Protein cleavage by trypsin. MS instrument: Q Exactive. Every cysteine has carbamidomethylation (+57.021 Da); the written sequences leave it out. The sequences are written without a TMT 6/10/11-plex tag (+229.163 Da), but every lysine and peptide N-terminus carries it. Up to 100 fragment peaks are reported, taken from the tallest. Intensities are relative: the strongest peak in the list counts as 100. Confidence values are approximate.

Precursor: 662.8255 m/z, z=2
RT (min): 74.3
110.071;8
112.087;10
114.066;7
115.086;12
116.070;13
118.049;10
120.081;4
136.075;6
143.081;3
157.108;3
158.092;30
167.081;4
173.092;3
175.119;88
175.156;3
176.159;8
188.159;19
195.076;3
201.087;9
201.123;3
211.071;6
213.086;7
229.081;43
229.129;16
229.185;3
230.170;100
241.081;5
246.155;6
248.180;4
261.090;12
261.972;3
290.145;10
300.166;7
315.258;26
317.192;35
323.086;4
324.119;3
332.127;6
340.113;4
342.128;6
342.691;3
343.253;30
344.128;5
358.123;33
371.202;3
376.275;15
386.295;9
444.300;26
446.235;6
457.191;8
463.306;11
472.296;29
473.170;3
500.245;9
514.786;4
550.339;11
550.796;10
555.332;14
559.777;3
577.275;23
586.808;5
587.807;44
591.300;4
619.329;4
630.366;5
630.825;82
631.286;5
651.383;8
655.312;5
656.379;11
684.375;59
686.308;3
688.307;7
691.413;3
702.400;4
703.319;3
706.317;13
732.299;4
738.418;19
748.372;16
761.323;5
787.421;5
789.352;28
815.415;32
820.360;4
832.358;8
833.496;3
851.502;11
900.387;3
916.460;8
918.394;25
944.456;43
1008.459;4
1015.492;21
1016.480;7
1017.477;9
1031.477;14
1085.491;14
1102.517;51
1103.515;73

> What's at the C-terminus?
Arginine, written R.

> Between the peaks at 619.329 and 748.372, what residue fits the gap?
The spacing of 129.043 matches glutamate (E), whose residue mass is 129.043.

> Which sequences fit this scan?
LEM[Oxidation]EMEAAR
Est. probability: 99%
Close rivals: none

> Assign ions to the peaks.
whole tag 230.17
y1 175.12
parent-64(2+) 630.83
b4-64 684.38
b6-64 944.46
y3 317.19
b5-64 815.42
b1 343.25
y1-17 158.09
b2 472.30
y7-64 789.35
a1 315.26
a2 444.30
y8-64 918.39
y5 577.28
b7-64 1015.49
b4 748.37
y2-17 229.13
b3-64 555.33
y6 706.32
imm R-17 112.09
y6-18 688.31
y3-17 300.17
MEA internal 332.13
y2 246.16
y4 446.24
b6 1008.46
b3 619.33
y1-18 157.11

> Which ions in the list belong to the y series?
y1, y2, y3, y4, y5 and y6.